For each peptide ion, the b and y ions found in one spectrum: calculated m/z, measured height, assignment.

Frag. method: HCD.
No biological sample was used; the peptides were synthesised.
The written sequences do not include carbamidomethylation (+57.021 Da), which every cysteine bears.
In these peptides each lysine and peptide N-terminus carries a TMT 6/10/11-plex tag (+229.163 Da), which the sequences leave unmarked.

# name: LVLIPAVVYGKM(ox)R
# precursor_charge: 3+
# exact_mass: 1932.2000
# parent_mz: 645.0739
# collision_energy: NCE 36
| peak_mz | rel_int | Ion |
| :--- | :--- | :--- |
| 175.1190 | 130 | y1 |
| 343.2543 | 420 | b1 |
| 368.7205 | 10 | y4++ |
| 442.3227 | 350 | b2 |
| 450.2522 | 40 | y5++ |
| 499.7864 | 30 | y6++ |
| 549.3206 | 20 | y7++ |
| 555.4067 | 669 | b3 |
| 633.3655 | 290 | y9++ |
| 668.4908 | 999 | b4 |
| 679.4122 | 10 | y3 |
| 689.9075 | 50 | y10++ |
| 736.4337 | 30 | y4 |
| 746.4496 | 60 | y11++ |
| 795.9838 | 60 | y12++ |
| 806.5338 | 40 | b11++ |
| 836.5807 | 220 | b6 |
| 880.0515 | 30 | b12++ |
| 899.4970 | 40 | y5 |
| 935.6491 | 110 | b7 |
| 998.5654 | 30 | y6 |
| 1034.7175 | 40 | b8 |
| 1265.7238 | 70 | y9 |

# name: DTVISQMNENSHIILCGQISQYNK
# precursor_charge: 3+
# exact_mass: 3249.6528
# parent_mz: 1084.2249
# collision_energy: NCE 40
| peak_mz | rel_int | Ion |
| :--- | :--- | :--- |
| 345.1971 | 519 | b1 |
| 376.2757 | 859 | y1 |
| 446.2448 | 380 | b2 |
| 490.3187 | 330 | y2 |
| 545.3132 | 949 | b3 |
| 653.3820 | 320 | y3 |
| 658.3973 | 999 | b4 |
| 745.4293 | 340 | b5 |
| 781.4406 | 170 | y4 |
| 793.3775 | 210 | b12++ |
| 849.9196 | 80 | b13++ |
| 868.4726 | 410 | y5 |
| 873.4879 | 519 | b6 |
| 981.5566 | 100 | y6 |
| 1004.5284 | 330 | b7 |
| 1118.5713 | 190 | b8 |
| 1166.6367 | 100 | y8 |
| 1247.6139 | 170 | b9 |
| 1361.6569 | 110 | b10 |
| 1448.6888 | 160 | b11 |

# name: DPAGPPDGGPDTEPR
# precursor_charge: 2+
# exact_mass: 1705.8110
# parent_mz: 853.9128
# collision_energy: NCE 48
| peak_mz | rel_int | Ion |
| :--- | :--- | :--- |
| 175.1190 | 350 | y1 |
| 272.1717 | 999 | y2 |
| 345.1971 | 719 | b1 |
| 401.2143 | 20 | y3 |
| 442.2499 | 130 | b2 |
| 502.2620 | 260 | y4 |
| 513.2870 | 130 | b3 |
| 570.3085 | 180 | b4 |
| 667.3613 | 20 | b5 |
| 714.3417 | 20 | y6 |
| 771.3632 | 10 | y7 |
| 828.3846 | 160 | y8 |
| 879.4410 | 20 | b7 |
| 943.4116 | 10 | y9 |
| 993.4839 | 10 | b9 |
| 1040.4644 | 20 | y10 |

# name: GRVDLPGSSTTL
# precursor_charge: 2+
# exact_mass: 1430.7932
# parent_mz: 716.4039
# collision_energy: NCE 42
| peak_mz | rel_int | Ion |
| :--- | :--- | :--- |
| 132.1019 | 170 | y1 |
| 233.1496 | 404 | y2 |
| 287.1917 | 43 | b1 |
| 434.2661 | 128 | b6++ |
| 443.2928 | 149 | b2 |
| 462.7769 | 213 | b7++ |
| 506.2929 | 298 | b8++ |
| 542.3612 | 43 | b3 |
| 549.8089 | 255 | b9++ |
| 600.3327 | 106 | b10++ |
| 650.8566 | 21 | b11++ |
| 657.3881 | 999 | b4 |
| 662.3356 | 106 | y7 |
| 770.4722 | 170 | b5 |
| 775.4196 | 21 | y8 |
| 924.5464 | 64 | b7 |
| 1011.5784 | 64 | b8 |
| 1098.6105 | 43 | b9 |

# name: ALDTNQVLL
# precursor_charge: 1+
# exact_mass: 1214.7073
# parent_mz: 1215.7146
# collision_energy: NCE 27
| peak_mz | rel_int | Ion |
| :--- | :--- | :--- |
| 301.2073 | 80 | b1 |
| 414.2914 | 140 | b2 |
| 529.3184 | 450 | b3 |
| 586.3559 | 10 | y5 |
| 630.3660 | 140 | b4 |
| 744.4089 | 210 | b5 |
| 872.4675 | 599 | b6 |
| 915.5146 | 10 | y8 |
| 971.5359 | 999 | b7 |
| 1084.6200 | 739 | b8 |

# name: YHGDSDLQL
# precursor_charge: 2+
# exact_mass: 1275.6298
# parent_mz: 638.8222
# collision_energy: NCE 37
| peak_mz | rel_int | Ion |
| :--- | :--- | :--- |
| 132.1019 | 30 | y1 |
| 260.1605 | 30 | y2 |
| 351.6741 | 160 | b4++ |
| 393.2336 | 70 | b1 |
| 395.1901 | 100 | b5++ |
| 452.7036 | 999 | b6++ |
| 509.2456 | 60 | b7++ |
| 530.2924 | 100 | b2 |
| 573.2749 | 20 | b8++ |
| 587.3139 | 20 | b3 |
| 702.3409 | 80 | b4 |
| 789.3729 | 20 | b5 |
| 904.3998 | 340 | b6 |
| 1017.4839 | 60 | b7 |

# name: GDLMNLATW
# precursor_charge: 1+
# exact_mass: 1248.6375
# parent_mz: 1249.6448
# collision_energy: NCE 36
| peak_mz | rel_int | Ion |
| :--- | :--- | :--- |
| 205.0972 | 10 | y1 |
| 287.1917 | 50 | b1 |
| 306.1448 | 10 | y2 |
| 402.2186 | 799 | b2 |
| 515.3027 | 460 | b3 |
| 646.3431 | 440 | b4 |
| 760.3861 | 999 | b5 |
| 873.4702 | 320 | b6 |
| 944.5073 | 150 | b7 |
| 1045.5549 | 30 | b8 |

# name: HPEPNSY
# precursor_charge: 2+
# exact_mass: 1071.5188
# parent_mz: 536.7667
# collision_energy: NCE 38
| peak_mz | rel_int | Ion |
| :--- | :--- | :--- |
| 182.0812 | 120 | y1 |
| 269.1132 | 100 | y2 |
| 345.6923 | 100 | b4++ |
| 367.2291 | 999 | b1 |
| 383.1561 | 20 | y3 |
| 402.7137 | 80 | b5++ |
| 446.2297 | 10 | b6++ |
| 464.2819 | 50 | b2 |
| 480.2089 | 120 | y4 |
| 593.3245 | 749 | b3 |
| 804.4202 | 50 | b5 |

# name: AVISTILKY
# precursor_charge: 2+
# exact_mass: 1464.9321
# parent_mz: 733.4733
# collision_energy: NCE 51
| peak_mz | rel_int | Ion |
| :--- | :--- | :--- |
| 301.2073 | 999 | b1 |
| 400.2757 | 679 | b2 |
| 513.3598 | 300 | b3 |
| 539.3391 | 80 | y2 |
| 583.3734 | 20 | y8++ |
| 600.3918 | 260 | b4 |
| 652.4232 | 50 | y3 |
| 701.4395 | 110 | b5 |
| 814.5236 | 20 | b6 |

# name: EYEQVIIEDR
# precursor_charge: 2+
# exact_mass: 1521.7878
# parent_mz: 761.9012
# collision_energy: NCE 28
| peak_mz | rel_int | Ion |
| :--- | :--- | :--- |
| 175.1190 | 999 | y1 |
| 290.1459 | 694 | y2 |
| 359.2128 | 400 | b1 |
| 419.1885 | 53 | y3 |
| 522.2761 | 116 | b2 |
| 532.2725 | 84 | y4 |
| 645.3566 | 95 | y5 |
| 651.3187 | 326 | b3 |
| 744.4250 | 116 | y6 |
| 779.3773 | 231 | b4 |
| 872.4836 | 126 | y7 |
| 878.4457 | 400 | b5 |
| 991.5298 | 368 | b6 |
| 1001.5262 | 95 | y8 |
| 1104.6139 | 168 | b7 |
| 1164.5895 | 242 | y9 |
| 1233.6565 | 326 | b8 |
| 1348.6833 | 421 | b9 |

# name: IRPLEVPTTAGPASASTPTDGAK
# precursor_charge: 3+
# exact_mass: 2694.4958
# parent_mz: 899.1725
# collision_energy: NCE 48
| peak_mz | rel_int | Ion |
| :--- | :--- | :--- |
| 343.2543 | 240 | b1 |
| 355.2498 | 20 | b4++ |
| 376.2757 | 519 | y1 |
| 419.7710 | 490 | b5++ |
| 447.3128 | 150 | y2 |
| 469.3052 | 180 | b6++ |
| 499.3554 | 230 | b2 |
| 504.3343 | 999 | y3 |
| 517.8316 | 230 | b7++ |
| 568.3555 | 170 | b8++ |
| 618.8793 | 120 | b9++ |
| 619.3613 | 300 | y4 |
| 654.3979 | 60 | b10++ |
| 682.9086 | 140 | b11++ |
| 709.4922 | 80 | b4 |
| 720.4089 | 190 | y5 |
| 730.3831 | 30 | y14++ |
| 731.4350 | 20 | b12++ |
| 817.4617 | 240 | y6 |
| 838.5348 | 569 | b5 |
| 918.5094 | 20 | y7 |
| 937.6032 | 170 | b6 |
| 1135.7036 | 30 | b8 |
| 1236.7513 | 50 | b9 |
| 1307.7885 | 40 | b10 |
| 1364.8099 | 110 | b11 |

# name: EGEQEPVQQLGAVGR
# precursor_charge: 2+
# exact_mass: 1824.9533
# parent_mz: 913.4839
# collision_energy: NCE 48
| peak_mz | rel_int | Ion |
| :--- | :--- | :--- |
| 175.1190 | 569 | y1 |
| 232.1404 | 270 | y2 |
| 359.2128 | 649 | b1 |
| 402.2459 | 110 | y4 |
| 416.2343 | 400 | b2 |
| 459.2674 | 280 | y5 |
| 545.2769 | 999 | b3 |
| 572.3515 | 160 | y6 |
| 673.3354 | 699 | b4 |
| 700.4100 | 100 | y7 |
| 802.3781 | 969 | b5 |
| 828.4686 | 80 | y8 |
| 899.4308 | 240 | b6 |
| 927.5370 | 40 | y9 |
| 998.4992 | 180 | b7 |
| 1024.5898 | 350 | y10 |
| 1126.5577 | 90 | b8 |
| 1153.6324 | 30 | y11 |
| 1281.6909 | 60 | y12 |
| 1467.7550 | 60 | y14 |

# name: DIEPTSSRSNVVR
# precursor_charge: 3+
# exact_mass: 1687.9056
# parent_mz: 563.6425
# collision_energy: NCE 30
| peak_mz | rel_int | Ion |
| :--- | :--- | :--- |
| 175.1190 | 683 | y1 |
| 345.1971 | 158 | b1 |
| 458.2812 | 105 | b2 |
| 551.8018 | 999 | y10++ |
| 558.2983 | 158 | b8++ |
| 574.3307 | 105 | y5 |
| 587.3238 | 526 | b3 |
| 658.8358 | 105 | b10++ |
| 672.8651 | 158 | y12++ |
| 708.3701 | 210 | b11++ |
| 757.9042 | 315 | b12++ |

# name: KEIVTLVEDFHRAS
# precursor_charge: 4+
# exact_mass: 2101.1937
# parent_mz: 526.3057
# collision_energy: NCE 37
| peak_mz | rel_int | Ion |
| :--- | :--- | :--- |
| 235.6271 | 90 | y4++ |
| 309.1613 | 140 | y5++ |
| 333.1881 | 80 | y3 |
| 358.7390 | 120 | b2++ |
| 366.6748 | 40 | y6++ |
| 415.2810 | 330 | b3++ |
| 464.8152 | 420 | b4++ |
| 470.2470 | 220 | y4 |
| 515.3391 | 999 | b5++ |
| 571.8811 | 519 | b6++ |
| 617.3154 | 170 | y5 |
| 621.4153 | 110 | b7++ |
| 685.9366 | 60 | b8++ |
| 732.3423 | 220 | y6 |
| 743.4501 | 90 | b9++ |
| 861.3849 | 220 | y7 |
| 960.4534 | 80 | y8 |